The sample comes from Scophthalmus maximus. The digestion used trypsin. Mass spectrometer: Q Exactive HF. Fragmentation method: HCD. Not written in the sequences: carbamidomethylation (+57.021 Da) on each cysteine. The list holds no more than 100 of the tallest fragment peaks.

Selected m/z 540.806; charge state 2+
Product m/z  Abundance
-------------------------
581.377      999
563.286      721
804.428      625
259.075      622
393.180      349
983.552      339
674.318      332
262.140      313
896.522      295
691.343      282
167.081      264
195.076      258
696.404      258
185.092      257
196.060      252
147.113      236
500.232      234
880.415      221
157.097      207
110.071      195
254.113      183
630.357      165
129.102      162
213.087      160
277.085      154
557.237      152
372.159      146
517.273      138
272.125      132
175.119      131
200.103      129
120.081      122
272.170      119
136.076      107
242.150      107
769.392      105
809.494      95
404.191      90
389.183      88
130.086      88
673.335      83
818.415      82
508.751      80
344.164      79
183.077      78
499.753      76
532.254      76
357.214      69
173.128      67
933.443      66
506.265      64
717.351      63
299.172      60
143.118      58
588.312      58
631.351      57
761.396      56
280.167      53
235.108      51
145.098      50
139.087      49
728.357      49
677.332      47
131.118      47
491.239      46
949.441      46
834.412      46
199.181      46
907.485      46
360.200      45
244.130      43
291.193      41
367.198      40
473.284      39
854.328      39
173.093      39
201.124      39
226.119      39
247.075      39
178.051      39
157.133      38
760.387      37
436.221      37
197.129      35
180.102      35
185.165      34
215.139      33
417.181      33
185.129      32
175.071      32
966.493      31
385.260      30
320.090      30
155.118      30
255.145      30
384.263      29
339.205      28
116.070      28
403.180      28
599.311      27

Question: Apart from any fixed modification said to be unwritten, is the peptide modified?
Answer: None.

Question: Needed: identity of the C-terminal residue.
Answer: Arginine, i.e. R.

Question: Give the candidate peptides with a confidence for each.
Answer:
  PSSIDPVIPR: 0.99

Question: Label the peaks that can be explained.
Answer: {"157.10": "a2", "167.08": "b2-H2O", "175.12": "y1", "185.09": "b2", "244.13": "a3", "254.11": "b3-H2O", "255.15": "y2-NH3", "272.13": "b3", "272.17": "y2", "291.19": "y5^2+", "367.20": "b4-H2O", "385.26": "y3", "403.18": "int SSID", "500.23": "b5", "581.38": "y5", "696.40": "y6", "809.49": "y7", "896.52": "y8", "983.55": "y9"}

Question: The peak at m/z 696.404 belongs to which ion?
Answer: The peak at m/z 696.404 is y6: the last 6 residues (DPVIPR), charge 1+.